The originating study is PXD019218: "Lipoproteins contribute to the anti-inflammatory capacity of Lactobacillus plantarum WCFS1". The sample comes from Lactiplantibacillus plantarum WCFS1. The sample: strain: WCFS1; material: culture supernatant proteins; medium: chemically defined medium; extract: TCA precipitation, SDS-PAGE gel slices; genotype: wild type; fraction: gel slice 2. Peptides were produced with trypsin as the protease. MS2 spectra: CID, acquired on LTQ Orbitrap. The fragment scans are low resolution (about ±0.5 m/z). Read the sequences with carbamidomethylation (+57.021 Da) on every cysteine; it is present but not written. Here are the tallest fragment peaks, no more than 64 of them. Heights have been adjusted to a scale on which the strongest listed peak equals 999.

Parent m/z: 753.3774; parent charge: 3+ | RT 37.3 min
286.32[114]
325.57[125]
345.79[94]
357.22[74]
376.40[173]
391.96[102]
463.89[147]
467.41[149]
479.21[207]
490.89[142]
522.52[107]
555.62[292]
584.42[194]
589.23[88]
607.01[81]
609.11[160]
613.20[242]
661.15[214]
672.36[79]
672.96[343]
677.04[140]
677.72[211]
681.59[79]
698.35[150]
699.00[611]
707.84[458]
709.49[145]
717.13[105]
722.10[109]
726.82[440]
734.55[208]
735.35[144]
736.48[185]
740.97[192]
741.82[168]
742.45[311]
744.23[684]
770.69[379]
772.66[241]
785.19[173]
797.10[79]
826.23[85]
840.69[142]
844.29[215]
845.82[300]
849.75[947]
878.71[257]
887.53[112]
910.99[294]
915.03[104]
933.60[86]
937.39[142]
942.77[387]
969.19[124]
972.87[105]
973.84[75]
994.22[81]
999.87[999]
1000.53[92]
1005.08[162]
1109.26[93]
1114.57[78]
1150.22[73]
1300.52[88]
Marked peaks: 584.42 (y5) | 844.29 (y7 +FL) | 555.62 (y10^2+ +HGA) | 613.20 (y11^2+ +D) | 677.72 (y12^2+ +E) | 726.82 (y13^2+ +V) | 770.69 (y14^2+ +S) | 849.75 (y16^2+ +SA) | 942.77 (y17^2+ +W) | 999.87 (y18^2+ +N) | 672.36 (b12^2+) | 707.84 (b13^2+ +A) | 937.39 (b17^2+) | 994.22 (b18^2+ +N) | 797.10 (y15-H2O^2+) | 357.22 (b3-H2O) | 699.00 (b13-H2O^2+ or y19^3+) | 887.53 (b16^2+ or b8-H2O)
Interpretation: YPNWSASVEDHGAFLVVNPR
Conf.: 0.99
Monoisotopic mass: 2257.0916 Da
Error: +8.3 ppm
Backbone bonds with an ion: 13 of 19
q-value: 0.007
Source protein: Cell wall hydrolase/muramidase (acm2, F9URD9)
Neutral mass: 2257.110 Da